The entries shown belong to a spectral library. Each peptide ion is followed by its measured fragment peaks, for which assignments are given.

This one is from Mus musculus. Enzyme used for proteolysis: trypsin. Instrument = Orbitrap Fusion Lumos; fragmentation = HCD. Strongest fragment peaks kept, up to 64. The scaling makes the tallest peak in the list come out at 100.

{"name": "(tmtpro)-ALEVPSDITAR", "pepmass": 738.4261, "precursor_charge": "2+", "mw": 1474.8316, "mz": [1319.719, 460.289, 1316.708, 1322.726, 1318.718, 717.448, 618.379, 376.252, 175.119, 859.472, 1101.599, 305.215, 451.321, 759.401, 1017.566, 858.468, 149.148, 230.171, 705.413, 489.335, 1016.562, 1302.705, 988.516, 323.225, 1247.676, 178.257, 300.119, 348.258, 136.076, 110.071, 933.520, 1172.635, 697.395, 533.325, 1301.688, 210.025, 149.156, 158.964, 434.257, 149.134, 696.389, 149.163, 729.922, 1299.686, 590.385, 149.140, 743.376, 987.512, 1000.499, 1001.481, 229.130, 873.408, 999.496, 580.364, 1100.598, 742.373, 347.204, 716.914, 120.081, 330.177, 1315.708, 970.500, 413.204, 745.379], "y": [100, 69, 66, 55, 42, 40, 38, 35, 33, 27, 26, 24, 23, 22, 21, 19, 18, 18, 17, 16, 14, 14, 13, 13, 12, 12, 11, 11, 11, 10, 10, 10, 9, 9, 9, 9, 8, 8, 8, 8, 8, 8, 8, 7, 7, 7, 7, 7, 6, 6, 6, 6, 6, 6, 6, 6, 6, 5, 5, 5, 5, 5, 5, 5], "ann": ["", "y4", "", "", "", "b4", "b3", "b1", "y1", "", "", "intact tag", "", "y7", "", "y8", "", "", "", "b2", "b7", "", "", "", "", "", "internal-PSD", "a1", "", "", "", "", "", "", "", "", "", "", "", "", "", "", "", "", "a3", "", "", "y9", "", "", "y2-17", "", "", "", "y10", "y7-17", "y3", "", "", "y3-17", "", "", "internal-EVPS", ""]}
Assignment confidence: 0.99

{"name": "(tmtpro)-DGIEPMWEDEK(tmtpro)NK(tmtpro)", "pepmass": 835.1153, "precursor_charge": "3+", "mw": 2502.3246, "mz": [794.456, 719.391, 230.171, 178.257, 420.242, 305.215, 590.347, 451.321, 323.225, 1174.110, 565.364, 562.354, 826.456, 477.263, 178.267, 1172.603, 897.539, 563.859, 159.092, 892.981, 947.482, 388.288, 691.390, 1785.948, 232.177, 970.580, 750.468, 1165.601, 184.074, 1432.790, 969.587, 210.025, 748.451, 816.438, 1377.637, 1629.823, 110.071, 972.589, 1370.771, 1241.744, 971.596, 175.119, 136.076, 1085.608, 1100.562, 1431.777, 1126.711, 1628.820, 357.067, 829.779, 1262.606, 1338.129, 535.319, 840.541, 838.530, 778.428, 817.460, 272.172, 227.103, 879.535, 1129.093, 248.249, 997.666, 966.575], "y": [100, 79, 62, 57, 52, 45, 44, 38, 33, 33, 30, 28, 27, 25, 24, 22, 19, 19, 19, 18, 15, 14, 14, 12, 12, 11, 11, 10, 10, 9, 9, 9, 9, 8, 8, 8, 8, 7, 7, 7, 7, 7, 7, 7, 7, 7, 7, 7, 6, 6, 6, 6, 6, 6, 6, 6, 6, 6, 6, 6, 5, 5, 5, 5], "ann": ["", "b4", "", "", "b1", "intact tag", "b3", "y1", "", "", "y2", "a3", "", "b2", "", "", "", "y4^2", "immonium W", "y9^2", "b6", "", "", "", "", "", "", "", "", "", "", "", "", "b5", "b9", "", "", "", "y6", "y5", "", "", "", "", "", "", "y4", "", "", "", "b8", "", "", "", "", "", "", "", "", "", "", "", "y3", ""]}
Assignment confidence: 0.99